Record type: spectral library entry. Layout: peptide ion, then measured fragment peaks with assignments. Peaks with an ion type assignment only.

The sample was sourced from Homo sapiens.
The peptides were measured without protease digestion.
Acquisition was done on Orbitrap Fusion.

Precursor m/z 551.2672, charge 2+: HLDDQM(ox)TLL
84.0443 ... 4 (Q-17 immonium), 86.0970 ... 59 (L/I immonium), 110.0717 ... 14 (H immonium), 132.1027 ... 9 (y1)
223.1571 ... 7 (a2), 245.1880 ... 6 (y2), 251.1522 ... 9 (b2), 348.1694 ... 4 (b3-18)
366.1809 ... 4 (b3), 481.2082 ... 16 (b4), 581.2737 ... 3 (a5), 609.2682 ... 29 (b5)
692.3056 ... 3 (b6-64), 756.3040 ... 41 (b6), 829.3553 ... 8 (a7), 839.3419 ... 82 (b7-18)
857.3527 ... 100 (b7), 942.4431 ... 12 (a8), 952.4258 ... 87 (b8-18), 970.4386 ... 80 (b8)
1101.5408 ... 22 (precursor)
Conf.: 99%

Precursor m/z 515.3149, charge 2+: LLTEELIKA
84.0430 ... 2 (E-18 immonium), 84.0807 ... 6 (K-17 immonium), 86.0961 ... 56 (L/I immonium), 102.0547 ... 3 (E immonium)
199.1807 ... 20 (a2), 201.1232 ... 2 (y2-17), 218.1499 ... 4 (y2), 227.1758 ... 14 (b2)
360.1406 ... 4 (internal-TEE), 473.2246 ... 4 (internal-LTEE), 568.2997 ... 1 (b5-18), 586.3107 ... 2 (b5)
699.3938 ... 2 (b6), 702.4033 ... 1 (y6), 785.4375 ... 2 (y7-18), 794.4700 ... 2 (b7-18)
803.4510 ... 49 (y7), 812.4757 ... 2 (b7), 916.5341 ... 8 (y8), 940.5742 ... 2 (b8)
1029.6174 ... 100 (precursor)
Conf.: 99%

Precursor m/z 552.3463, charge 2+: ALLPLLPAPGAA
86.0971 ... 100 (L/I immonium), 155.0824 ... 18 (internal-PG), 157.1344 ... 16 (a2), 183.1500 ... 14 (internal-LP-28)
185.1297 ... 38 (b2), 211.1456 ... 22 (internal-LP), 218.1150 ... 8 (y3), 226.1204 ... 23 (internal-APG)
282.1833 ... 10 (internal-LPA), 298.2151 ... 27 (b3), 315.1692 ... 89 (y4), 324.2294 ... 17 (internal-LLP)
395.2673 ... 11 (b4), 483.2602 ... 70 (y6), 492.3212 ... 17 (internal-PLLPA), 508.3536 ... 38 (b5)
596.3462 ... 20 (y7), 621.4392 ... 98 (b6), 789.5280 ... 28 (b8), 806.4845 ... 45 (y9)
Conf.: 99%

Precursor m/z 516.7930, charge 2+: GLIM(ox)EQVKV
84.0435 ... 1 (E-18 immonium), 84.0807 ... 5 (K-17 immonium), 86.0961 ... 28 (L/I immonium), 101.0707 ... 1 (Q immonium)
118.0861 ... 2 (y1), 143.1177 ... 13 (a2), 171.1127 ... 4 (b2), 228.1706 ... 1 (y2-18)
229.1543 ... 1 (y2-17), 246.1813 ... 13 (y2), 258.1082 ... 2 (internal-EQ), 261.1266 ... 2 (internal-IM(ox))
277.0854 ... 2 (internal-M(ox)E), 284.1970 ... 3 (b3), 345.2495 ... 2 (y3), 405.1439 ... 6 (internal-M(ox)EQ)
431.2327 ... 2 (b4), 473.3083 ... 2 (y4), 484.7913 ... 2 (precursor-64^2+), 504.2124 ... 2 (internal-M(ox)EQV)
602.3509 ... 6 (y5), 685.3878 ... 4 (y6-64), 688.3330 ... 2 (b6), 749.3854 ... 21 (y6)
787.4011 ... 20 (b7), 798.4694 ... 5 (y7-64), 862.4689 ... 32 (y7), 915.4971 ... 12 (b8)
1032.5750 ... 100 (precursor)
Conf.: 99%

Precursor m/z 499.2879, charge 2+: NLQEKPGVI
84.0436 ... 9 (E-18 immonium), 84.0804 ... 16 (K-17 immonium), 86.0962 ... 75 (L/I immonium), 87.0548 ... 8 (a1)
101.0707 ... 6 (Q immonium), 102.0547 ... 4 (E immonium), 132.1015 ... 27 (y1), 200.1390 ... 39 (a2)
228.1342 ... 17 (b2), 231.1708 ... 4 (y2), 254.1498 ... 8 (internal-PGV), 356.1925 ... 6 (b3)
385.2446 ... 12 (y4), 433.7423 ... 6 (b8^2+), 442.2652 ... 7 (y8^2+), 513.3400 ... 7 (y5)
642.3817 ... 18 (y6), 752.4333 ... 7 (y7-18), 753.4167 ... 17 (y7-17), 770.4402 ... 56 (y7)
997.5647 ... 100 (precursor)
Conf.: 99%